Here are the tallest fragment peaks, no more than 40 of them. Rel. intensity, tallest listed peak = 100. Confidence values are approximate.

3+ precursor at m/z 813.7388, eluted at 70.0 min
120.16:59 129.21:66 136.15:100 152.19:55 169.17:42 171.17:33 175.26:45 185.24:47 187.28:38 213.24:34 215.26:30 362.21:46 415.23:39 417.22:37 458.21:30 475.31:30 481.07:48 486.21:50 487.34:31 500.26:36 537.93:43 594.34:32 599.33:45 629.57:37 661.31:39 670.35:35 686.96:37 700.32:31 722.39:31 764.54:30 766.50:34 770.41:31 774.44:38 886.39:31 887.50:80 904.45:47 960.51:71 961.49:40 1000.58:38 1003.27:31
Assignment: TQGAAAFEGAVIAYEPVW(diox)AIGTGK
Est. probability: 40%
Runners-up: something unlisted [60%]
Precursor neutral mass: 2438.195 Da
Labelled peaks: 120.16 (immonium F), 136.15 (immonium Y), 215.26 (b5++), 362.21 (y4), 458.21 (y5-NH3), 475.31 (y5), 500.26 (b6), 594.34 (b13++), 764.54 (y7), 904.45 (b10), 960.51 (y9), 961.49 (y9 iso1)

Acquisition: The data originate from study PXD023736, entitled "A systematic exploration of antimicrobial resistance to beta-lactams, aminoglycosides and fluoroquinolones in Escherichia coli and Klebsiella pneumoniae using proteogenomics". This one is from Escherichia coli. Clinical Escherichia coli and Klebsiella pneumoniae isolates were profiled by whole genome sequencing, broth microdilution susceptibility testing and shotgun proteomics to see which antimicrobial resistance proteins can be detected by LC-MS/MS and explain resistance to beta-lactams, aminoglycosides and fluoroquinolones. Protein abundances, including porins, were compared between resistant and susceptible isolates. Recorded for this sample: material: cell pellet; medium: Mueller-Hinton II broth; time: overnight culture. Digest: trypsin. The mass spectrometer used was Orbitrap Fusion Lumos, with HCD as the fragmentation method. Fragments were measured at unit resolution, so match them within 0.5 m/z.